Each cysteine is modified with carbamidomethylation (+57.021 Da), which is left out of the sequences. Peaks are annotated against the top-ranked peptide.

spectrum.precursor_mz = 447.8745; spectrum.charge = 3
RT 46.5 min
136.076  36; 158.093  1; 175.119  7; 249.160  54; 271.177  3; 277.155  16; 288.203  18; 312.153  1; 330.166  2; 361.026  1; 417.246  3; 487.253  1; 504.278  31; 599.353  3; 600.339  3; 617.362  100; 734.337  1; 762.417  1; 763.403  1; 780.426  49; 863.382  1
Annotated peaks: 175.119 -> y1+ +R, 734.337 -> y5+, 863.382 -> y6+ +E, 158.093 -> y1-NH3+, 136.076 -> immonium Y
Potential peptides: {"MALYEMQYHR": 0.90}
Calculated mass: 1340.6006 Da
Mass error: +0.8 ppm
Share of listed intensity explained: 14%
Bonds covered: 3 of 9
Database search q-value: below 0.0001
Residues whose order the peaks leave open: M1-Y4, M6-H9
Further peaks fit a co-eluting peptide: IYLSEIR (2+, m/z 447.26): 277.155 -> b2+, 288.203 -> y2+, 417.246 -> y3+, 504.278 -> y4+, 617.362 -> y5+, 780.426 -> y6+

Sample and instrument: The sample is from Moorella thermoacetica ATCC 39073. Sample conditions: strain: ATCC 39073. The sample was digested using trypsin. How were the spectra acquired? On Orbitrap Fusion Lumos, using HCD.